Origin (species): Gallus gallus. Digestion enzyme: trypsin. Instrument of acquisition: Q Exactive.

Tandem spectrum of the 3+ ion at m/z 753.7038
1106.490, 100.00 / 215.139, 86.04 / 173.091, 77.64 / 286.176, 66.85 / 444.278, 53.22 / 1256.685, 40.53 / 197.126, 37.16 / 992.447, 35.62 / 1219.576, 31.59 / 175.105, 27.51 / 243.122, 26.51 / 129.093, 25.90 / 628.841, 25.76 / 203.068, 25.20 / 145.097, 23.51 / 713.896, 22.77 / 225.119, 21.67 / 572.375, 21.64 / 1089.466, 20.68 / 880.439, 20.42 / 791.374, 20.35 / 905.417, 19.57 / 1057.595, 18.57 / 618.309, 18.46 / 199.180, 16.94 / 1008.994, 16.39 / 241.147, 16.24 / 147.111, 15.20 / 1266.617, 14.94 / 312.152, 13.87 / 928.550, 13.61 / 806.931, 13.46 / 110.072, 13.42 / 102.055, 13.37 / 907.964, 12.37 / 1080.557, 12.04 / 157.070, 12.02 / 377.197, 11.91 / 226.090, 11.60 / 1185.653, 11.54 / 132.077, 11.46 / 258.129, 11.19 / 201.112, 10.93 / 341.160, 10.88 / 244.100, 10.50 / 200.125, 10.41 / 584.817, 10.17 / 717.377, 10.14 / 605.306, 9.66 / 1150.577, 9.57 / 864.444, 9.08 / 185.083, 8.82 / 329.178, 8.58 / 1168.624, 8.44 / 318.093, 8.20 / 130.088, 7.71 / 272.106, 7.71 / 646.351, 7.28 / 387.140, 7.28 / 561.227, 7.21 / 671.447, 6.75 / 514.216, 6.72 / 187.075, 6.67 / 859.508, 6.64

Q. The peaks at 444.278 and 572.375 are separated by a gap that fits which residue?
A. The separation is 128.097, consistent with lysine (K) at residue mass 128.095.

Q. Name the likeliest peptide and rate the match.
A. ELSDSDDAGIAQEEQVKPSLK
Confidence: 0.99

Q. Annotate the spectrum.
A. 102.055 = a1, 130.088 = y1-NH3, 147.111 = y1, 215.139 = a2, 225.119 = b2-H2O, 312.152 = b3-H2O, 318.093 = internal DSD, 444.278 = y4, 514.216 = b5-H2O, 572.375 = y5, 584.817 = y10-NH3++, 628.841 = y11++, 671.447 = y6, 713.896 = y13++, 806.931 = y15++, 864.444 = y16++, 907.964 = y17++, 928.550 = y8, 1008.994 = y19++, 1057.595 = y9, 1168.624 = y10-NH3, 1185.653 = y10, 1256.685 = y11
Probable co-eluting peptide: TALINSNGEEVAMR [z=2] - 173.091 = b2, 286.176 = b3, 377.197 = y3, 605.306 = y5, 791.374 = y7, 905.417 = y8, 992.447 = y9, 1106.490 = y10, 1219.576 = y11